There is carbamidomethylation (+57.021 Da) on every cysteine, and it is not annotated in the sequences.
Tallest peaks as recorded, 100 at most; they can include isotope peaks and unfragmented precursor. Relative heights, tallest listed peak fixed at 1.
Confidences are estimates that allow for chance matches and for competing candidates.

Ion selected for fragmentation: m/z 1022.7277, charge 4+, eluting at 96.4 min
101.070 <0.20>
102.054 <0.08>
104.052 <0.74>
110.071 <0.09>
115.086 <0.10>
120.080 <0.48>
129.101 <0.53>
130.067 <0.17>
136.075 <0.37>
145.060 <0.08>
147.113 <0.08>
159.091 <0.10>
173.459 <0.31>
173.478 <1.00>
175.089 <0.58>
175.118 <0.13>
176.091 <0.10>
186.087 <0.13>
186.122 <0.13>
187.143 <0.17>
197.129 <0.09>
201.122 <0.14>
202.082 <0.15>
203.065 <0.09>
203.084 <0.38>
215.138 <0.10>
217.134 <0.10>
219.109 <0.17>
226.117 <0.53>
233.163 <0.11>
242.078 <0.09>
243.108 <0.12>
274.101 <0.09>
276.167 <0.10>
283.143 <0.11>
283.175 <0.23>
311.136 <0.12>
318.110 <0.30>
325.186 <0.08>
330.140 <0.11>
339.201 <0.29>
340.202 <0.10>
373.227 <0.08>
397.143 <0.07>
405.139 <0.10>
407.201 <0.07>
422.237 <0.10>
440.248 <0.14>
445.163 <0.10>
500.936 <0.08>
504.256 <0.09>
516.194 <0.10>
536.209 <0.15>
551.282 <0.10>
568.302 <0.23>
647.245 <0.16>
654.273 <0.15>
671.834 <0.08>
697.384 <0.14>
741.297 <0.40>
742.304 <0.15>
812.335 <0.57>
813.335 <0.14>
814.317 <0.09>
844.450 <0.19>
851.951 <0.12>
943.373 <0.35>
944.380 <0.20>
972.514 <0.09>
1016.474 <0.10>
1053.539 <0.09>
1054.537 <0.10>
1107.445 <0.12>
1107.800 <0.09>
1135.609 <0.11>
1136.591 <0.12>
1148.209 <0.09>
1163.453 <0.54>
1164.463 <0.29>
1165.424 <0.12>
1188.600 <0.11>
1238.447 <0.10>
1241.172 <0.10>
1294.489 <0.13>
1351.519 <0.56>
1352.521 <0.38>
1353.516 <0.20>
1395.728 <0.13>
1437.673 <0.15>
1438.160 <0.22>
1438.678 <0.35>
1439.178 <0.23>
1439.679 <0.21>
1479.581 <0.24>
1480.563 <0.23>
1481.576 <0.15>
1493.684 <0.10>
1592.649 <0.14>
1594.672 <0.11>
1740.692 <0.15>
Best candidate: MADSGGQPQLTQPGKLTEAFKYFLQGMGYMASSCMTR, probability 0.90
Mods: only the fixed ones; Elemental formula: C176H275N47O55S5; Precursor error: +1.1 ppm; Organism: Homo sapiens; Stretches of unproven order: M1-A2, G5-Q7, P8-Q12, P13-F23, G28-Y29, S33-C34
Ions assigned: imm(Q) 101.070 | imm(E) 102.054 | imm(M) 104.052 | imm(F) 120.080 | imm(Y) 136.075 | a2+ 175.089 | y1+ 175.118 | a2+ M+1 176.091 | int SGG 202.082 | b2+ 203.084 | int GGQ 243.108 | int ADS 274.101 | y2+ 276.167 | int PGK 283.175 | b3+ 318.110 | int SGGQ 330.140 | int PQL 339.201 | int PQL M+1 340.202 | b4+ 405.139 | y3+ 407.201 | int PQLT 440.248 | int PQLTQ 568.302 | b7+ 647.245 | y5+ 654.273 | y6+ 741.297 | y6+ M+1 742.304 | y7+ 812.335 | y7+ M+1 813.335 | y8+ 943.373 | y8+ M+1 944.380 | y10+ 1163.453 | y10+ M+1 1164.463 | y11+ 1294.489 | y12+ 1351.519 | y12+ M+1 1352.521 | y12+ M+2 1353.516 | y25++ 1437.673 | y13+ 1479.581 | y14+ 1592.649

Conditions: The analysed material came from Homo sapiens. Sample details: material: brain, cerebellar vermis; hemisphere: left; extract: TiO2 phosphopeptide enrichment. Protein digestion was performed with trypsin. Precursors were fragmented using HCD; instrument: Orbitrap Fusion.